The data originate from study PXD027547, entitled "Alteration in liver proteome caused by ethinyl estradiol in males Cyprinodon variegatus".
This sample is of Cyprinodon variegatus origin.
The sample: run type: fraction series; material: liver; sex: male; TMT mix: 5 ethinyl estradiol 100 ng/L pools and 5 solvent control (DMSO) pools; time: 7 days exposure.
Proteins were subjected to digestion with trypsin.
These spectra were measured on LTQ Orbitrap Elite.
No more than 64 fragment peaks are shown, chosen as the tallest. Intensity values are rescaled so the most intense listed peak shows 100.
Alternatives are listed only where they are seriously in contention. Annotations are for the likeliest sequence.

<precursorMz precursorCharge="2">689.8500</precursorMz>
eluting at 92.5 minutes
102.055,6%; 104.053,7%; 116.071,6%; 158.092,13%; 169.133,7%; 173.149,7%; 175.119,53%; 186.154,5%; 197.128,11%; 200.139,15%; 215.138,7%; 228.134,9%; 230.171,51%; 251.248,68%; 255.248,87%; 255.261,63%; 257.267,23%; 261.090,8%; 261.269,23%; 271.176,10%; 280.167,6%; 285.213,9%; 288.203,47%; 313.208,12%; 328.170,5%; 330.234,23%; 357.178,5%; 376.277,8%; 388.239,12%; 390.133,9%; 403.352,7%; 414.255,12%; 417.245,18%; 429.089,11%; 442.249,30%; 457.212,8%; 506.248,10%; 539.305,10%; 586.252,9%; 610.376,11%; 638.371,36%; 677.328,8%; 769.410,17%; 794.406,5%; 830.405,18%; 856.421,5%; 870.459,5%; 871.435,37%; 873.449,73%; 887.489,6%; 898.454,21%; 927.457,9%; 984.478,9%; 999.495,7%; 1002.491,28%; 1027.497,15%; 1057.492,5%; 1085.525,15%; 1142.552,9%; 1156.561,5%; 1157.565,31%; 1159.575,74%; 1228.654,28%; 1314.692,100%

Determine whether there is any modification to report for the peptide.
Yes, the peptide bears a TMT 6/10/11-plex tag on the N-terminus and oxidation on M1.

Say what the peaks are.
175.119 is y1 +R, 288.203 is y2 +L, 417.245 is y3 +E, 677.328 is y5 +ME, 873.449 is y7 +PV, 1002.491 is y8 +E, 506.248 is b2 +[TMT6plex]-M[Oxidation]E, 158.092 is y1-NH3, 271.176 is y2-NH3, 856.421 is y7-NH3, 984.478 is y8-H2O, 442.249 is b2-CH4SO, 539.305 is b3-CH4SO, 638.371 is b4-CH4SO, 769.410 is b5-CH4SO, 898.454 is b6-CH4SO, 1027.497 is b7-CH4SO, 328.170 is internal PVM, 390.133 is internal MEE, 457.212 is internal EPVM, 586.252 is internal PVMEE, 102.055 is E immonium, 104.053 is M immonium, 230.171 is intact tag

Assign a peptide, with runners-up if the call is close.
[TMT6plex]-M[Oxidation]EPVMEELR (prob. 99%)

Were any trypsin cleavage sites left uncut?
It has none.

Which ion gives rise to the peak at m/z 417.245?
The ion y3 accounts for m/z 417.245: the last 3 residues (ELR), charge 1+.

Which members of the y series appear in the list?
y1, y2, y3, y5, y7 and y8.